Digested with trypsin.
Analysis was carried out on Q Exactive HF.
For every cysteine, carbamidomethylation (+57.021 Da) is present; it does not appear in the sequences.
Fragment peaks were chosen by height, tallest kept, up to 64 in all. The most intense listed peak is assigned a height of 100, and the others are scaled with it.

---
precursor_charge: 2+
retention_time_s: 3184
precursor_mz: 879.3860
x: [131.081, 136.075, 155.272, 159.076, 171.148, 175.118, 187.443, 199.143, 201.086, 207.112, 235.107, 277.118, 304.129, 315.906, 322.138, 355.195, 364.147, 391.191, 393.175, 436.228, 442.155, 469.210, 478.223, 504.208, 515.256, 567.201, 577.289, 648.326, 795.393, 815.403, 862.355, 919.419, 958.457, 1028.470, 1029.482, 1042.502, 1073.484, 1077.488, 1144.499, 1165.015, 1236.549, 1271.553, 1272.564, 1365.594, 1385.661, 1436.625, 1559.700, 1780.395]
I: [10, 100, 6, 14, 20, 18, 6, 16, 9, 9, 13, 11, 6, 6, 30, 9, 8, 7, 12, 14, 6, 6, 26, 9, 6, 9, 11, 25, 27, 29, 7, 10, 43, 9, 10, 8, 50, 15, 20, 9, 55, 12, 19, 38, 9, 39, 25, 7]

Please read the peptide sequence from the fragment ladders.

Precursor m/z 879.3860, charge 2+, neutral mass 1756.757 Da.

y ions: C-terminus first, starting mass water plus a proton (19.018):
y1 175.118: +156.100 = R
y3 391.191: +216.073 = a gap that may be D + T, or E + S (this step gives no order)
y4 478.223: +87.032 = S
y5 577.289: +99.066 = V
y6 648.326: +71.037 = A
y7 795.393: +147.067 = F
y8 958.457: +163.064 = Y
y9 1073.484: +115.027 = D
y10 1236.549: +163.065 = Y
y11 1365.594: +129.045 = E
y12 1436.625: +71.031 = A
End of the y ladder to MH+: 321.14 = a gap of unknown composition

b ions: N-terminus first, starting mass one proton (1.007):
b2 159.076: +158.069 = a gap that may be A + S, or G + T (this step gives no order)
b3 322.138: +163.062 = Y
b4 393.175: +71.037 = A

Together the steps give {158.069}YAEYDYFAVS{216.073}R, with each open stretch written as its mass.

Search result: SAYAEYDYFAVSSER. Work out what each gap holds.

Gap 158.069 -> SA (158.069)
Gap 216.073 -> SE (216.075)
Calculated mass 1756.758 Da; observed 1756.757 Da.

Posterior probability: 0.99
Peak identities:
175.118,y(1)
391.191,y(3)
478.223,y(4)
577.289,y(5)
648.326,y(6)
795.393,y(7)
958.457,y(8)
1073.484,y(9)
1236.549,y(10)
1365.594,y(11)
1436.625,y(12)
159.076,b(2)
322.138,b(3)
393.175,b(4)
304.129,b(3)-H2O
504.208,b(5)-H2O
131.081,a(2)
201.086,int(AE)
207.112,int(AY-CO)
235.107,int(AY)
364.147,int(YAE)
442.155,int(YDY)
136.075,Imm-Y